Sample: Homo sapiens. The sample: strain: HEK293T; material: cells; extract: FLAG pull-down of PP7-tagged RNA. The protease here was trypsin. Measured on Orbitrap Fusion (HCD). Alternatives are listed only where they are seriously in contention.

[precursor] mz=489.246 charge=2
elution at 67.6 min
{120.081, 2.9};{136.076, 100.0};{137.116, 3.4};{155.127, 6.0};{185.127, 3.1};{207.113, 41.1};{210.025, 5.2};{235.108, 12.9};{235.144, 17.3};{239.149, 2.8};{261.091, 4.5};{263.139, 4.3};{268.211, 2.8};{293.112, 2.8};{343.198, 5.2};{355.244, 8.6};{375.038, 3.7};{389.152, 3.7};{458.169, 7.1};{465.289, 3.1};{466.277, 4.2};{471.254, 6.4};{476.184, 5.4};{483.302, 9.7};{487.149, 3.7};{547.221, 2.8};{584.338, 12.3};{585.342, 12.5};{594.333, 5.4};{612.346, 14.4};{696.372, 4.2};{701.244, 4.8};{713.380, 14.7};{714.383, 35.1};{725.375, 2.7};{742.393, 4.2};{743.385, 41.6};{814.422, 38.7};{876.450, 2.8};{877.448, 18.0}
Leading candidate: YAMEQSIK(+8.01)
Probability correct: 0.99
Explained intensity: 64%
Cleavages seen: 7 of 7
From protein: Poly(U)-binding-splicing factor PUF60 (PUF60, Q9UHX1)
Location: 73-80
Species: Homo sapiens
Ion assignments: imm(Y) = 136.08 | y(6) = 743.39 | a(2) = 207.11 | y(7) = 814.42 | y(5) = 612.35 | b(2) = 235.11 | y(4) = 483.30 | y(3) = 355.24 | y(1) = 155.13 | MEQS internal = 476.18 | y(5)-H2O = 594.33 | ME internal = 261.09 | y(4)-NH3 = 466.28 | MEQ internal = 389.15 | y(1)-H2O = 137.12 | y(4)-H2O = 465.29 | y(2) = 268.21 | y(6)-H2O = 725.38